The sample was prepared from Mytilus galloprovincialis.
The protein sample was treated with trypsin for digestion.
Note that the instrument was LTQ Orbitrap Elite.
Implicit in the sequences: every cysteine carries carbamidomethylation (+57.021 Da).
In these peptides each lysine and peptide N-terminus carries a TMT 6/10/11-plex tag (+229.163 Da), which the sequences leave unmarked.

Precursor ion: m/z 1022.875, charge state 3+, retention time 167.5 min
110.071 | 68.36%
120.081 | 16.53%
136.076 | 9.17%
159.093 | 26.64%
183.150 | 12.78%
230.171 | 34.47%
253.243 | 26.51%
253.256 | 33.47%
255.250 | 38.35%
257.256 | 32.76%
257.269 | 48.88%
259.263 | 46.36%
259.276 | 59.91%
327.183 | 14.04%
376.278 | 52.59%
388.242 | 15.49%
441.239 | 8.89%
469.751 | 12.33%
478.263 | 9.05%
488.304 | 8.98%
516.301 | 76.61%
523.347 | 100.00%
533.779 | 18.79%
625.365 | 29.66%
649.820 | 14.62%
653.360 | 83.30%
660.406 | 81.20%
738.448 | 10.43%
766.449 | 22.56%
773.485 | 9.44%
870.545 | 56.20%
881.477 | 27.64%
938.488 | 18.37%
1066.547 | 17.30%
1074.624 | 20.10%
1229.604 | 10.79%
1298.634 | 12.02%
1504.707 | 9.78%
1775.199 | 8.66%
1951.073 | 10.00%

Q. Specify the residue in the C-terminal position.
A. It is lysine (K).

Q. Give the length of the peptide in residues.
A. Peptide length = 22 residues.

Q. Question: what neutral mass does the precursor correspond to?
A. The m/z less the proton mass (1.00728), all multiplied by 3, is 3065.603 Da.

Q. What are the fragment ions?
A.
y1	376.28
y2	523.35
y3	660.41
y4	773.49
y5	870.55
y7	1074.62
b2	388.24
b3	516.30
b4	653.36
b4^2	327.18
b5	766.45
b6	881.48
b6^2	441.24
b7	938.49
b7^2	469.75
b8	1066.55
b8^2	533.78
b9	1229.60
b10-H2O	1298.63
b10-H2O^2	649.82
a3	488.30
a4	625.37
a5	738.45
imm H	110.07
imm F	120.08
imm Y	136.08
imm W	159.09
tag ion	230.17

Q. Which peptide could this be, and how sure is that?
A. SAQHIDGQYSWFTEIGFPIHFK
Confidence: 99%

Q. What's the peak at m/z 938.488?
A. The ion observed at m/z 938.488 is b7. It represents the first 7 residues (SAQHIDG), charge 1+.

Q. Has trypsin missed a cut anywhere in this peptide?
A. It has none.